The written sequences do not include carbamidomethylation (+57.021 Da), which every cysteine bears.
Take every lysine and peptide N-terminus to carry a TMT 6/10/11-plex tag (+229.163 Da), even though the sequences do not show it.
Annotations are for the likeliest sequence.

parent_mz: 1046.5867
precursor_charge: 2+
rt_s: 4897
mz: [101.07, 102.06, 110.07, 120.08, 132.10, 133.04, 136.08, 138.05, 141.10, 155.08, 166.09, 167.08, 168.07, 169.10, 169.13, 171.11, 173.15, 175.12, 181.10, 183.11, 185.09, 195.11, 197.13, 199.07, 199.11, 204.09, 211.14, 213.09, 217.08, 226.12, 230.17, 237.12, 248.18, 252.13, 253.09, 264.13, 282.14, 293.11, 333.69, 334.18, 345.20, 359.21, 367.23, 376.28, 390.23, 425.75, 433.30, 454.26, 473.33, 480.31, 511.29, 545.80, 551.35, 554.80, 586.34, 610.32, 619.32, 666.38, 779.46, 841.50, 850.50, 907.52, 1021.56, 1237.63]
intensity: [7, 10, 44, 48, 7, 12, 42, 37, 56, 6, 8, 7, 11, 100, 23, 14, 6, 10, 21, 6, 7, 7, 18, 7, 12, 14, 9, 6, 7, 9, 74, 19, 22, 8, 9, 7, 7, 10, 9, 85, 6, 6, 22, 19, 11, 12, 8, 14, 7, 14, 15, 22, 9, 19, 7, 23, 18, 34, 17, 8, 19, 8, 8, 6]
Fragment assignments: 102.06 is imm. E; 110.07 is imm. H; 120.08 is imm. F; 166.09 is y1; 230.17 is intact tag; 237.12 is y2; 334.18 is y3; 367.23 is b1; 480.31 is b2; 545.80 is b9-H2O++; 551.35 is b3; 554.80 is b9++; 610.32 is b10-H2O++; 619.32 is b10++; 666.38 is b4; 779.46 is b5; 850.50 is b6; 907.52 is b7; 1021.56 is b8; 1237.63 is b10
Candidates:
#1 HIADLAGNSEVILPVPAF	very strong, 99%
Molecular formula: C94[13C]4H155N22[15N]O27; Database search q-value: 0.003; Source protein: Alpha-enolase (ENO1, P06733); Position in protein: 133-150; Taxon: Homo sapiens; Precursor neutral mass: 2091.159 Da; Stretches of unproven order: V11-V15

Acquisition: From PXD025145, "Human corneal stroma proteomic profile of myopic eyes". Organism(s): Homo sapiens. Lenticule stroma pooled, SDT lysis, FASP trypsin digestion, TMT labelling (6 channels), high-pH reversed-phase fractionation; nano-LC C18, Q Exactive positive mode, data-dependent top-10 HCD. Experimental condition: run type: fraction series; material: corneal stroma tissue (surgical lenticule); clinical group: myopia; tmt channels: low myopia (3 pools) and high myopia (3 pools); fraction: fraction 8. Proteolysis was carried out with trypsin. Instrument = Q Exactive; fragmentation = HCD.